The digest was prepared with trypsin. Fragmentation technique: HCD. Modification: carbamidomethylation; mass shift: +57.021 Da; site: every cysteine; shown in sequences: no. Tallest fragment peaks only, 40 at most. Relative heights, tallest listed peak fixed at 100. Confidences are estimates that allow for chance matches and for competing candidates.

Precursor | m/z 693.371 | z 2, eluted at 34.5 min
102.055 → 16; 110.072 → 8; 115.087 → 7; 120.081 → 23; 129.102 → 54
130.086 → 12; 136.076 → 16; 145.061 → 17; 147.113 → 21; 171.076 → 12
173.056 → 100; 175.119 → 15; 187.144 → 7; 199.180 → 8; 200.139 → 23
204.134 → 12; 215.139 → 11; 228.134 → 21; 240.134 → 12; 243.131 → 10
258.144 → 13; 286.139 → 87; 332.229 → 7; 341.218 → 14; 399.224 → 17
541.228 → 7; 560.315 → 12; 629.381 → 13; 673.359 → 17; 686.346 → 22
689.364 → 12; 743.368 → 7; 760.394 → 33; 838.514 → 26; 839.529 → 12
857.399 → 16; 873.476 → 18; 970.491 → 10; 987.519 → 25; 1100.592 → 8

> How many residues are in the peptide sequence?
12 amino acid residues.

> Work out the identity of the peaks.
147.11 → y1 +K
204.13 → y2 +G
332.23 → y3 +K
560.32 → y5 +NN
760.39 → y7 +AE
873.48 → y8 +L
987.52 → y9 +N
173.06 → b1 +[Carbamyl]-E
286.14 → b2 +L
399.22 → b3 +L
129.10 → y1-H2O
130.09 → y1-NH3
743.37 → y7-NH3
970.49 → y9-NH3
145.06 → a1
258.14 → a2
200.14 → int LN-CO
228.13 → int LN
341.22 → int LLN
102.06 → immonium E

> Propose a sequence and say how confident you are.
{"[Carbamyl]-ELLNLAENNKGK": "99%"}

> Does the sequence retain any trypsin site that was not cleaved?
No cut occurred after K10, so the count is 1.

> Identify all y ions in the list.
y1, y2, y3, y5, y7, y8 and y9.

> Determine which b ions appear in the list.
b1, b2 and b3.